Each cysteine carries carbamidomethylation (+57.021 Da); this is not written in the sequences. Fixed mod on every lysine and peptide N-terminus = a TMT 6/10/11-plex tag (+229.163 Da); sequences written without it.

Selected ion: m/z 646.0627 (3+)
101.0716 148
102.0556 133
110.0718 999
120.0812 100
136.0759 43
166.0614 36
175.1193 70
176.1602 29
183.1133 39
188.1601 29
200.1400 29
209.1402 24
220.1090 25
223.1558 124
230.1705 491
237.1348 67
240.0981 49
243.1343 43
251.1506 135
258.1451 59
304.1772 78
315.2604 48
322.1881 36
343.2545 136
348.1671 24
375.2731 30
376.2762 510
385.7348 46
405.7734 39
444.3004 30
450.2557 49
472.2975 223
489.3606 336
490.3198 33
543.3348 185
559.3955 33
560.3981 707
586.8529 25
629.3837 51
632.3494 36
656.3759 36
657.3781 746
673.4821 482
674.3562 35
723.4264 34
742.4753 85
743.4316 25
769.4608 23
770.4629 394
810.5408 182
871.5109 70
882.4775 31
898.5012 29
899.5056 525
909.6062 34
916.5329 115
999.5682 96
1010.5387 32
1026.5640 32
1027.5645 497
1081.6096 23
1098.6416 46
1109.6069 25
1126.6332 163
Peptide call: LEANLEQVHLALK, probability 99%
PTMs: only the fixed ones
Calculated monoisotopic mass: 1935.1559 Da
Precursor mass error: +5.4 ppm
Intensity explained: 86%
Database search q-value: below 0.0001
Species: Mus musculus
Neutral mass: 1935.166 Da
Order not fixed by the main ion series: none
Ion assignments: Imm-H (110.0718) | b4+ (657.3781) | y3+ (560.3981) | b6+ (899.5056) | y1+ (376.2762) | b7+ (1027.5645) | cleaved tag (230.1705) | y4+ (673.4821) | b5+ (770.4629) | y2+ (489.3606) | b2+ (472.2975) | b3+ (543.3348) | y5+ (810.5408) | b8+ (1126.6332) | Imm-Q (101.0716) | b1+ (343.2545) | int. HL (251.1506) | Imm-E (102.0556) | int. HL-CO (223.1558) | a7+ (999.5682) | a6+ (871.5109) | int. VH (237.1348) | a4+ (629.3837) | a1+ (315.2604) | a8+ (1098.6416) | int. LE (243.1343) | y5++ (405.7734) | int. HLA (322.1881) | b9++ (632.3494) | y6+ (909.6062) | b7-NH3+ (1010.5387) | b6-NH3+ (882.4775) | a2+ (444.3004) | b8-NH3+ (1109.6069) | int. VH-CO (209.1402)

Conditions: The sample is from Mus musculus. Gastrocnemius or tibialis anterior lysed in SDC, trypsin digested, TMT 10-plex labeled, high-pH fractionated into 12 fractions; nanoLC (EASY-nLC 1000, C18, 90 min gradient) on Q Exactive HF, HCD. Sample conditions: material: skeletal muscle. The proteins had been digested by trypsin. MS used: Q Exactive HF.